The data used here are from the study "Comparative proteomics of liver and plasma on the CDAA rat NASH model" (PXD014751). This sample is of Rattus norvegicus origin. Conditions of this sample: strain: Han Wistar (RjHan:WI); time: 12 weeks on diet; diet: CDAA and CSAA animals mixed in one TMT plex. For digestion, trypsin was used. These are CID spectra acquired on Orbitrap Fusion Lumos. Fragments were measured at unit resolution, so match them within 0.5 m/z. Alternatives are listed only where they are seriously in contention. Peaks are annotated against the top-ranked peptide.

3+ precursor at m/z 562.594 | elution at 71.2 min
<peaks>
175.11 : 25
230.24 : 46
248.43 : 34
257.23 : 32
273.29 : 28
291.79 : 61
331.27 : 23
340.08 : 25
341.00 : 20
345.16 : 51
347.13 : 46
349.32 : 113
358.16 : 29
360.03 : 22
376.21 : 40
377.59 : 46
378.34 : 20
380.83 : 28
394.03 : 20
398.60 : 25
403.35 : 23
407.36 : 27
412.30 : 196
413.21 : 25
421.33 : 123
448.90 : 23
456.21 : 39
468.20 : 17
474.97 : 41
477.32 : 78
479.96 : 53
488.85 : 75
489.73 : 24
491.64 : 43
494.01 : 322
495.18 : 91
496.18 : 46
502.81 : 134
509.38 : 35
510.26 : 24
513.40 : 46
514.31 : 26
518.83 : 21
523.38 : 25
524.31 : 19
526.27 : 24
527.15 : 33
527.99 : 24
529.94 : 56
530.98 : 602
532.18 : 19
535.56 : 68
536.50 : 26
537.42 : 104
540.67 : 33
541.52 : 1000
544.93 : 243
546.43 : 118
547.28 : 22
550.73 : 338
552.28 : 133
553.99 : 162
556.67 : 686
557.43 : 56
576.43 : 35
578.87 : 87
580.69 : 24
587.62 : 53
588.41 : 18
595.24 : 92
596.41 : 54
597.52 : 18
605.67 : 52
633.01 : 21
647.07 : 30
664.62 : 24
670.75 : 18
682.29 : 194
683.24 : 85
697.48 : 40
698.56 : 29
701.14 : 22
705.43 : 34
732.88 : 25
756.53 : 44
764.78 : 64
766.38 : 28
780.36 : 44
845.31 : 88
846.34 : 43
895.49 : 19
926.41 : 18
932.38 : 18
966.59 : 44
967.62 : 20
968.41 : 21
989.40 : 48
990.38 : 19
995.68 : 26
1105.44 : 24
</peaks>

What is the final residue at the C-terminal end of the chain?
Arginine, written R.

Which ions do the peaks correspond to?
175.11 -> y1, 347.13 -> y3, 595.24 -> y5, 682.29 -> y6, 845.31 -> y7, 932.38 -> y8, 989.40 -> y9, 358.16 -> b1, 349.32 -> b4 2+, 421.33 -> b6 2+, 502.81 -> b7 2+, 546.43 -> b8 2+, 412.30 -> b6-H2O 2+, 537.42 -> b8-H2O 2+, 494.01 -> y4 or b7-H2O 2+, 556.67 -> precursor-H2O 3+, 683.24 -> y6 isotope, 846.34 -> y7 isotope, 990.38 -> y9 isotope

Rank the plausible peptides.
(tmt)-QHSDGSYSTFGDR 0.99